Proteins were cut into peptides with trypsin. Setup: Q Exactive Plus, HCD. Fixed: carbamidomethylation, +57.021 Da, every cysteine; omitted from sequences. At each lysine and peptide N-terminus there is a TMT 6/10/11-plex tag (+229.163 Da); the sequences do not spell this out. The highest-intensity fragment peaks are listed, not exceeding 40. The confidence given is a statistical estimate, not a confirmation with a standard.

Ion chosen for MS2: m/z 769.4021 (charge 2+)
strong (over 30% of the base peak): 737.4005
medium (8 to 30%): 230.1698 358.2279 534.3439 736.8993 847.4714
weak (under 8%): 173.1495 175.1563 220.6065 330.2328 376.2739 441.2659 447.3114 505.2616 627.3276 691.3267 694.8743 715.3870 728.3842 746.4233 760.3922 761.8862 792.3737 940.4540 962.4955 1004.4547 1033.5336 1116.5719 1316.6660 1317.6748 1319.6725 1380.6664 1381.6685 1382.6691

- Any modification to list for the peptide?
  Yes, it bears oxidation on M2.

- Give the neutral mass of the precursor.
  M = (m/z − 1.00728) × 2 = 1536.790 Da.

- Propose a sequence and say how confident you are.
    QM(ox)ADTPDSAK (prob. 99%)

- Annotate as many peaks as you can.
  [(230.1698, "cleaved tag"), (330.2328, "a1+"), (358.2279, "b1+"), (376.2739, "y1+"), (441.2659, "b2-CH4SO+"), (447.3114, "y2+"), (505.2616, "b2+"), (534.3439, "y3+"), (627.3276, "b4-CH4SO+"), (691.3267, "b4+"), (737.4005, "precursor-CH4SO++"), (746.4233, "y5+"), (760.3922, "precursor-H2O++"), (792.3737, "b5+"), (847.4714, "y6+"), (940.4540, "b7-CH4SO+"), (962.4955, "y7+"), (1004.4547, "b7+"), (1033.5336, "y8+"), (1116.5719, "y9-CH4SO+")]

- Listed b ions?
  b1, b2, b4, b5 and b7.

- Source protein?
  BMP family ABC transporter substrate-binding protein (E8L03_18100, A0ABX6NJ83), residues 227 to 236; the same sequence is also encoded elsewhere (other genes: 1).